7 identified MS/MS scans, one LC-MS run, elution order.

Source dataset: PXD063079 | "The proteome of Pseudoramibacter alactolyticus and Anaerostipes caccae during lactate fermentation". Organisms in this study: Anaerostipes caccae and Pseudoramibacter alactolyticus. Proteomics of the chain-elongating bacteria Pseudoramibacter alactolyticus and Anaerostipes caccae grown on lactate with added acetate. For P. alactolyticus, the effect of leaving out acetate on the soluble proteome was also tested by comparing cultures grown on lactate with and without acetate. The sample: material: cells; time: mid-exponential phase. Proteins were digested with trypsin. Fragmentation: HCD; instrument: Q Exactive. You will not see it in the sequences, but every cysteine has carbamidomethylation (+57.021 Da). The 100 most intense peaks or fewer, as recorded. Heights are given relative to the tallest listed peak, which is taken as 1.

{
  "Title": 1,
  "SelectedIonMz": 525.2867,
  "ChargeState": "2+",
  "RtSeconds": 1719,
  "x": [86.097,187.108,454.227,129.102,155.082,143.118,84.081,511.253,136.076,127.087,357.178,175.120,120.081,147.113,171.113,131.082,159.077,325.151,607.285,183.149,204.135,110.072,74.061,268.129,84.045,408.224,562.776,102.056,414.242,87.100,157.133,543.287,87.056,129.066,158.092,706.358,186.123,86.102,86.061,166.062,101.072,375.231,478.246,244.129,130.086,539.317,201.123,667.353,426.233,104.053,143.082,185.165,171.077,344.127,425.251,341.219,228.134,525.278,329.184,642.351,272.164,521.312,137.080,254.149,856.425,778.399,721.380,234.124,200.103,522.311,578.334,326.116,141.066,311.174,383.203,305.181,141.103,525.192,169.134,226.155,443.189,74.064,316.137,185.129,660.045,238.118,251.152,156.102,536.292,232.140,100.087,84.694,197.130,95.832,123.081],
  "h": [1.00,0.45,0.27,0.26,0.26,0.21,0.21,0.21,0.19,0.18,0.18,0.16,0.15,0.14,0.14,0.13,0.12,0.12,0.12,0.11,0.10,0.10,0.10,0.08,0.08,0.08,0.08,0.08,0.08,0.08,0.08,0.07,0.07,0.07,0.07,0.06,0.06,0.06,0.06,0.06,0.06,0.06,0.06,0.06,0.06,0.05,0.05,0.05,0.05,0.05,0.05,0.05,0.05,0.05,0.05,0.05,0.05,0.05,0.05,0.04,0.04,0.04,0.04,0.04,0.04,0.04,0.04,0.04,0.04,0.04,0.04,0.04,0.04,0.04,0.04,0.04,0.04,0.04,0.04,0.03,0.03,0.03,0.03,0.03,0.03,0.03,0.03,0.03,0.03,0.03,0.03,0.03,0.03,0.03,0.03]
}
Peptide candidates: {"LASGPQVSYK": "good"}
Mods: none
Elemental formula: C47H76N12O15
Theoretical neutral mass: 1048.5553 Da
Precursor error: +3.4 ppm
Ion assignments: 86.097: immonium L/I, 129.102: y1-H2O, 84.081: immonium K-NH3, 136.076: immonium Y, 147.113: y1, 84.045: immonium Q-NH3, 408.224: b5-H2O, 87.100: immonium L/I iso1, 157.133: a2, 101.072: immonium Q, 130.086: y1-NH3, 426.233: b5, 329.184: b4, 272.164: b3, 137.080: immonium Y iso1, 254.149: b3-H2O, 778.399: y7, 721.380: y6, 311.174: b4-H2O, 185.129: b2, 536.292: b6-H2O

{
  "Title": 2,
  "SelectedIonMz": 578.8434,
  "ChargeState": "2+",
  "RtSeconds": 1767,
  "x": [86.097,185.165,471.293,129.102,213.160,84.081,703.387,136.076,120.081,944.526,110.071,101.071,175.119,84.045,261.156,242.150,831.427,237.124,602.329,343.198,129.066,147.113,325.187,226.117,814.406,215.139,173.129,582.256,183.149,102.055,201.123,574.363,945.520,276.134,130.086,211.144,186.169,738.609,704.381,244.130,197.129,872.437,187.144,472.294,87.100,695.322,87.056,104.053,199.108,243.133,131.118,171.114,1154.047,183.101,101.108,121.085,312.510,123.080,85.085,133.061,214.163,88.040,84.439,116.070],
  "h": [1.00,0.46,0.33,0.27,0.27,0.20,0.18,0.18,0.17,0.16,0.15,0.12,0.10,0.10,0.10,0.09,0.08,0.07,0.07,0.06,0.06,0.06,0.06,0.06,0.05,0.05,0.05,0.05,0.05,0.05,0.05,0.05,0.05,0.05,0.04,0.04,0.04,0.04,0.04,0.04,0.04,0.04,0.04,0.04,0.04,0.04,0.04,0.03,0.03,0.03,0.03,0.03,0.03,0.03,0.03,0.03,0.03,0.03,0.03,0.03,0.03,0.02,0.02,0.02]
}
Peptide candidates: {"IVLQTMPINK": "firm"}
Mods: none
Elemental formula: C52H93N13O14S
Theoretical neutral mass: 1155.6686 Da
Precursor error: +3.2 ppm
Ion assignments: 86.097: immonium L/I, 185.165: a2, 471.293: y4, 129.102: y1-H2O, 213.160: b2, 84.081: immonium K-NH3, 703.387: y6, 944.526: y8, 101.071: immonium Q, 84.045: immonium Q-NH3, 261.156: y2, 242.150: internal-LQ, 602.329: y5, 343.198: internal-LQT, 147.113: y1, 325.187: internal-PIN, 814.406: y7-NH3, 183.149: internal-PI-CO, 130.086: y1-NH3, 211.144: internal-PI, 186.169: a2 iso1, 244.130: y2-NH3, 472.294: y4 iso1, 87.100: immonium L/I iso1, 87.056: immonium N, 104.053: immonium M, 101.108: immonium K, 85.085: immonium K-NH3 iso1, 214.163: b2 iso1

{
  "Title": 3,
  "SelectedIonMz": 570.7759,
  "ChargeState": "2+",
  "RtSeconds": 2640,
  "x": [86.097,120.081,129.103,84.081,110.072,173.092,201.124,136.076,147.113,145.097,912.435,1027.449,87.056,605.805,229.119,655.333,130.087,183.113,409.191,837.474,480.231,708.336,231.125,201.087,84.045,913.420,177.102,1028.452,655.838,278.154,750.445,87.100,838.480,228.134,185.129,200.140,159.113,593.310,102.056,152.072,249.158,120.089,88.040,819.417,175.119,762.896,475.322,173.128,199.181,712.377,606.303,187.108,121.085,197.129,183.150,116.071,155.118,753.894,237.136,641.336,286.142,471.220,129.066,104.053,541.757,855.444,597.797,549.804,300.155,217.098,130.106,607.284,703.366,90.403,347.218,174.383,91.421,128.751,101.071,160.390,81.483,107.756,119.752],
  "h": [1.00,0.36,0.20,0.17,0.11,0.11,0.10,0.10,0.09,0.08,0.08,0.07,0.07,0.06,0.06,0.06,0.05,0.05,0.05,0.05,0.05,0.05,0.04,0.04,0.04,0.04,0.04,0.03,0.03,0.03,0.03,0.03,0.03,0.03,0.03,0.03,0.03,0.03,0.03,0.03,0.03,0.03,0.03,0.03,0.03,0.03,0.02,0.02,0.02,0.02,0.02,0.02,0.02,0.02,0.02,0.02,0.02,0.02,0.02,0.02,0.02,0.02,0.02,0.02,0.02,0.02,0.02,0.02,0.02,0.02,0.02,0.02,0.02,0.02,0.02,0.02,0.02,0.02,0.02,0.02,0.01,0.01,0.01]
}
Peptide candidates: {"IDGFDIAMMK": "firm"}
Mods: none
Elemental formula: C50H81N11O15S2
Theoretical neutral mass: 1139.5355 Da
Precursor error: +1.5 ppm
Ion assignments: 86.097: immonium L/I, 120.081: immonium F, 129.103: y1-H2O, 84.081: immonium K-NH3, 201.124: a2, 147.113: y1, 912.435: y8, 1027.449: y9, 229.119: b2, 130.087: y1-NH3, 409.191: y3, 480.231: y4, 708.336: y6, 1028.452: y9 iso1, 278.154: y2, 87.100: immonium L/I iso1, 185.129: internal-IA, 593.310: y5, 88.040: immonium D, 121.085: immonium F iso1, 286.142: b3, 104.053: immonium M, 300.155: internal-DIA, 130.106: y1-H2O iso1

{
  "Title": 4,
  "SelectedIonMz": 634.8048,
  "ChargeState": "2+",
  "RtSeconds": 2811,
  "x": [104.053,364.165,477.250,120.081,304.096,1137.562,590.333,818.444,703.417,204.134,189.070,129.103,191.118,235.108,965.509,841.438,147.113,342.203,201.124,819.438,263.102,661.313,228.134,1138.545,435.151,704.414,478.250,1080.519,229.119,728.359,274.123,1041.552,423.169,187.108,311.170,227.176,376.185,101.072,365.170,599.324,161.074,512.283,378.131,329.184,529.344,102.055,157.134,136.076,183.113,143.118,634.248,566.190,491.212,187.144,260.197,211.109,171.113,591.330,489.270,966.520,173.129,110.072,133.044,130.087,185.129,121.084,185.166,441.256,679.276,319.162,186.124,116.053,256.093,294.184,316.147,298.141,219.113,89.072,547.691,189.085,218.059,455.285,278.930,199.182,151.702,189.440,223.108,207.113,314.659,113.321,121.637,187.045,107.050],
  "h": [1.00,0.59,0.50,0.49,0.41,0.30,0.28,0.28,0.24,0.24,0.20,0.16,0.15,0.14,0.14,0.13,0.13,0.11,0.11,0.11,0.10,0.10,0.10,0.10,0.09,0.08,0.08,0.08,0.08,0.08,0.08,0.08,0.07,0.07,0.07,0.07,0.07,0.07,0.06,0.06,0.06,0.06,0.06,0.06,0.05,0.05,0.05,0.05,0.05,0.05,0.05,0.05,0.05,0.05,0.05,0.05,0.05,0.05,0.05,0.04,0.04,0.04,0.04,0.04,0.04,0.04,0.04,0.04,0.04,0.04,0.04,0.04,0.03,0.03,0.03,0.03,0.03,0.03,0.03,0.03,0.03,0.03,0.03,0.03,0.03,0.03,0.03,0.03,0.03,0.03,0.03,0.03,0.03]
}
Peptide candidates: {"MGDFDLILCGK": "firm"}
Mods: only the fixed ones
Elemental formula: C55H89N13O17S2
Theoretical neutral mass: 1267.5941 Da
Precursor error: +0.8 ppm
Ion assignments: 104.053: immonium M, 364.165: y3, 477.250: y4, 120.081: immonium F, 304.096: b3, 1137.562: y10, 590.333: y5, 818.444: y7, 703.417: y6, 204.134: y2, 189.070: b2, 129.103: y1-H2O, 235.108: internal-DF-CO, 965.509: y8, 147.113: y1, 342.203: internal-DLI, 201.124: internal-DL-CO, 263.102: internal-DF, 435.151: internal-GDFD, 704.414: y6 iso1, 478.250: y4 iso1, 229.119: internal-DL, 274.123: internal-LC, 187.108: y2-NH3, 227.176: internal-LI, 376.185: internal-FDL, 365.170: y3 iso1, 161.074: a2, 378.131: internal-DFD, 566.190: b5, 491.212: internal-DFDL, 489.270: internal-FDLI, 966.520: y8 iso1, 133.044: immonium C(cam), 130.087: y1-NH3, 121.084: immonium F iso1, 679.276: b6, 186.124: y2-H2O, 218.059: internal-CG, 455.285: internal-DLIL, 199.182: internal-LI-CO

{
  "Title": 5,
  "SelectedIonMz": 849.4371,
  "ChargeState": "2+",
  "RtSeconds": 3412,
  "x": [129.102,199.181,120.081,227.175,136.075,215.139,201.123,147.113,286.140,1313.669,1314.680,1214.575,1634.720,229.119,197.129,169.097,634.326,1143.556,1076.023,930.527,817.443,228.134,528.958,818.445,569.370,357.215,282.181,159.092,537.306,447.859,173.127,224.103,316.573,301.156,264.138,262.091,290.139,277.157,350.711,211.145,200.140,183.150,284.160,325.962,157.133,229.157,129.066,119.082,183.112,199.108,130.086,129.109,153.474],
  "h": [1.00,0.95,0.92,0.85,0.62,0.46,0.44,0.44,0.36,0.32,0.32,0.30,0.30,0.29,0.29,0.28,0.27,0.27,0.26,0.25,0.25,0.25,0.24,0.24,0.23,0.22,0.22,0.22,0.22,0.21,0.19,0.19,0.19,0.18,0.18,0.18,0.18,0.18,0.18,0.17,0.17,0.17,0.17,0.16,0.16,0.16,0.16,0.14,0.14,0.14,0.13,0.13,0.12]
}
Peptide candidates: {"DIGVVTCVLGM(ox)INYK": "good"}
Mods: oxidation on M11
Elemental formula: C74H124N18O23S2
Theoretical neutral mass: 1696.8528 Da
Precursor error: +4.0 ppm
Ion assignments: 129.102: y1-H2O, 136.075: immonium Y, 201.123: a2, 147.113: y1, 286.140: b3, 1313.669: y11, 1314.680: y11 iso1, 1214.575: y10, 229.119: b2, 1143.556: b11-H2O, 357.215: internal-GVVT, 537.306: y4, 130.086: y1-NH3

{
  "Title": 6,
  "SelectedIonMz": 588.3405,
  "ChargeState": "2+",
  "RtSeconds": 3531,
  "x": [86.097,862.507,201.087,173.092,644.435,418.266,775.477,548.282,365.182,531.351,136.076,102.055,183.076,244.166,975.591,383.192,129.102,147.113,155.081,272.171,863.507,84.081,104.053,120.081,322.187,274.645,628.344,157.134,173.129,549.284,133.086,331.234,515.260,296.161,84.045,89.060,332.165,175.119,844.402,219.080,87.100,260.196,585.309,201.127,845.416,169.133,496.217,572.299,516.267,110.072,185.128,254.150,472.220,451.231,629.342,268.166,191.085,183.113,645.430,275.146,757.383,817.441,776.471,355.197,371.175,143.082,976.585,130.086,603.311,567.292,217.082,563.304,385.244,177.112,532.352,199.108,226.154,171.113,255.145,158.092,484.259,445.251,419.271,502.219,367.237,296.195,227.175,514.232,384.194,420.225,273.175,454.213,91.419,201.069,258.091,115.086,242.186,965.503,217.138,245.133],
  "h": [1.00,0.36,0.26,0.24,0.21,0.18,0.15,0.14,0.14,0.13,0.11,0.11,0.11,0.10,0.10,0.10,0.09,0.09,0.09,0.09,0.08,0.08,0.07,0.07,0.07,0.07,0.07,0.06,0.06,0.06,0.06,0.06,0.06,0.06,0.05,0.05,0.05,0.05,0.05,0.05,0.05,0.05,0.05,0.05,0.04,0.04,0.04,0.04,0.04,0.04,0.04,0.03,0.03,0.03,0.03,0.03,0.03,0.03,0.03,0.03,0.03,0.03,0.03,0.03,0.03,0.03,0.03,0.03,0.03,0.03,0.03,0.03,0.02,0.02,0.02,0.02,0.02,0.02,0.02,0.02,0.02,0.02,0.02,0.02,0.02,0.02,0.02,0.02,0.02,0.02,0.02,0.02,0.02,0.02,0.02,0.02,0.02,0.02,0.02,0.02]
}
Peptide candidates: {"EALSMLLSALK": "firm"}
Mods: none
Elemental formula: C52H94N12O16S
Theoretical neutral mass: 1174.6631 Da
Precursor error: +2.8 ppm
Ion assignments: 86.097: immonium L/I, 862.507: y8, 201.087: b2, 173.092: a2, 644.435: y6, 418.266: y4, 775.477: y7, 531.351: y5, 102.055: a1, 183.076: b2-H2O, 975.591: y9, 383.192: b4-H2O, 129.102: y1-H2O, 147.113: y1, 863.507: y8 iso1, 84.081: immonium K-NH3, 104.053: immonium M, 157.134: internal-AL-CO, 331.234: y3, 296.161: b3-H2O, 84.045: immonium E-H2O, 332.165: internal-LSM, 219.080: internal-SM, 87.100: immonium L/I iso1, 260.196: y2, 185.128: internal-AL, 191.085: internal-SM-CO, 130.086: y1-NH3, 385.244: internal-LLSA, 532.352: y5 iso1, 445.251: internal-LSML, 419.271: y4 iso1, 227.175: internal-LL, 514.232: b5-H2O, 384.194: b4-H2O iso1, 201.069: internal-SM-H2O, 242.186: y2-H2O, 217.138: internal-ML-CO, 245.133: internal-ML

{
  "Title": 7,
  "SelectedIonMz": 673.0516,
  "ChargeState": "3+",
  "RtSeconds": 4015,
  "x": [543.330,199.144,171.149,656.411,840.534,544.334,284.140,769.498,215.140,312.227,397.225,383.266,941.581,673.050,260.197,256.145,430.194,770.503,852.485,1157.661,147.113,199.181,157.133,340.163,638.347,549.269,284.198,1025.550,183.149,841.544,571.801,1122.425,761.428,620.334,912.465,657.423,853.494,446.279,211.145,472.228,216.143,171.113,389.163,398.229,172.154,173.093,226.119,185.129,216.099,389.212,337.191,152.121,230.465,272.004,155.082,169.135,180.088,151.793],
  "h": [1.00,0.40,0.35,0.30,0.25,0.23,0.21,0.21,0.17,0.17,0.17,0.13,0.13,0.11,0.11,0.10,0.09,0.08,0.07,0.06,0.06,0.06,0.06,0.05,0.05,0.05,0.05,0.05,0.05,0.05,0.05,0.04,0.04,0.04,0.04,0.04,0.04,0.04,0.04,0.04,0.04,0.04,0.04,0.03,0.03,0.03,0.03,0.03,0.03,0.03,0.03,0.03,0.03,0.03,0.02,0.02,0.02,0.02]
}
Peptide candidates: {"VVLAYSGGLDTTAIIPWLK": "firm"}
Mods: none
Elemental formula: C96H153N21O26
Theoretical neutral mass: 2016.1296 Da
Precursor error: +1.7 ppm
Ion assignments: 543.330: y4, 199.144: b2, 171.149: a2, 656.411: y5, 840.534: y7, 544.334: y4 iso1, 284.140: internal-PW, 769.498: y6, 312.227: b3, 397.225: internal-IPW, 383.266: b4, 941.581: y8, 673.050: precursor^3, 260.197: y2, 256.145: internal-PW-CO, 770.503: y6 iso1, 1157.661: y10, 147.113: y1, 157.133: internal-LA-CO, 284.198: internal-VLA, 183.149: internal-IP-CO, 841.544: y7 iso1, 446.279: y3, 211.145: internal-IP, 171.113: internal-GL, 398.229: internal-IPW iso1, 172.154: a2 iso1, 173.093: internal-TA, 185.129: internal-LA, 155.082: internal-TA-H2O